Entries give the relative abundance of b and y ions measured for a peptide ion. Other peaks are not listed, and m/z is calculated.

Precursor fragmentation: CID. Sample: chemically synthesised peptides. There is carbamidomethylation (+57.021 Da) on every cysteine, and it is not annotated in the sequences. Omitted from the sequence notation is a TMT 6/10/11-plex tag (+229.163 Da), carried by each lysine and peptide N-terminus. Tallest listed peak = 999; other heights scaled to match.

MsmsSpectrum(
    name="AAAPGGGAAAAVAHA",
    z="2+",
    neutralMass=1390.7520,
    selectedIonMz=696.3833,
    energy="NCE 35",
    ions=[
    (227.114, 120, "y2"),
    (298.151, 110, "y3"),
    (301.207, 50, "b1"),
    (372.244, 120, "b2"),
    (397.219, 50, "y4"),
    (426.720, 20, "y11 2+"),
    (443.282, 270, "b3"),
    (468.257, 60, "y5"),
    (539.294, 50, "y6"),
    (597.356, 40, "b5"),
    (610.331, 60, "y7"),
    (651.859, 609, "b14 2+"),
    (654.377, 20, "b6"),
    (681.368, 30, "y8"),
    (711.399, 70, "b7"),
    (782.436, 130, "b8"),
    (795.411, 10, "y10"),
    (852.432, 20, "y11"),
    (853.473, 110, "b9"),
    (924.510, 150, "b10"),
    (949.485, 290, "y12"),
    (995.547, 260, "b11"),
    (1020.522, 40, "y13"),
    (1091.559, 70, "y14"),
    (1094.616, 509, "b12"),
    (1165.653, 999, "b13")
]
)

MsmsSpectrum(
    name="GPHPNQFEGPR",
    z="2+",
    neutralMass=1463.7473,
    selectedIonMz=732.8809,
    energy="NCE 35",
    ions=[
    (272.172, 30, "y2"),
    (287.192, 210, "b1"),
    (303.156, 10, "y5 2+"),
    (329.193, 480, "y3"),
    (366.703, 30, "b5 2+"),
    (384.244, 40, "b2"),
    (430.732, 70, "b6 2+"),
    (458.236, 40, "y4"),
    (504.267, 70, "b7 2+"),
    (521.303, 659, "b3"),
    (541.262, 40, "y9 2+"),
    (568.788, 100, "b8 2+"),
    (589.789, 50, "y10 2+"),
    (597.299, 40, "b9 2+"),
    (605.304, 110, "y5"),
    (618.356, 80, "b4"),
    (645.825, 140, "b10 2+"),
    (847.406, 40, "y7"),
    (860.458, 100, "b6"),
    (944.458, 999, "y8"),
    (1007.526, 110, "b7"),
    (1081.517, 60, "y9"),
    (1136.569, 649, "b8"),
    (1178.570, 210, "y10"),
    (1193.590, 90, "b9"),
    (1290.643, 60, "b10")
]
)

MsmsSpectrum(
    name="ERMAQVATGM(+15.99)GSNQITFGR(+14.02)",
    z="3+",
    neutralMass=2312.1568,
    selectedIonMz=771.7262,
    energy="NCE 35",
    ions=[
    (246.156, 70, "y2"),
    (247.640, 20, "y4 2+"),
    (258.161, 20, "b2 2+"),
    (304.182, 20, "y5 2+"),
    (323.681, 40, "b3 2+"),
    (359.213, 110, "b1"),
    (368.211, 20, "y6 2+"),
    (393.224, 210, "y3"),
    (423.229, 290, "b5 2+"),
    (425.233, 20, "y7 2+"),
    (468.749, 20, "y8 2+"),
    (472.763, 470, "b6 2+"),
    (494.272, 939, "y4"),
    (497.259, 50, "y9 2+"),
    (508.281, 629, "b7 2+"),
    (515.314, 30, "b2"),
    (558.805, 519, "b8 2+"),
    (570.777, 170, "y10 2+"),
    (587.316, 579, "b9 2+"),
    (599.288, 769, "y11 2+"),
    (607.356, 659, "y5"),
    (646.354, 90, "b3"),
    (649.812, 120, "y12 2+"),
    (660.834, 450, "b10 2+"),
    (685.330, 140, "y13 2+"),
    (689.344, 300, "b11 2+"),
    (717.392, 260, "b4"),
    (732.860, 300, "b12 2+"),
    (734.864, 200, "y14 2+"),
    (735.415, 739, "y6"),
    (789.882, 260, "b13 2+"),
    (798.894, 140, "y15 2+"),
    (834.412, 50, "y16 2+"),
    (845.450, 260, "b5"),
    (849.458, 490, "y7"),
    (853.911, 599, "b14 2+"),
    (899.932, 40, "y17 2+"),
    (910.453, 280, "b15 2+"),
    (936.490, 340, "y8"),
    (944.518, 350, "b6"),
    (960.977, 440, "b16 2+"),
    (977.983, 160, "y18 2+"),
    (993.511, 869, "y9"),
    (1015.556, 440, "b7"),
    (1034.511, 360, "b17 2+"),
    (1063.022, 999, "b18 2+"),
    (1116.603, 180, "b8"),
    (1140.547, 110, "y10"),
    (1173.625, 130, "b9"),
    (1197.568, 240, "y11"),
    (1298.616, 110, "y12"),
    (1320.660, 50, "b10"),
    (1369.653, 90, "y13"),
    (1377.682, 10, "b11"),
    (1468.721, 20, "y14"),
    (1578.757, 20, "b13")
]
)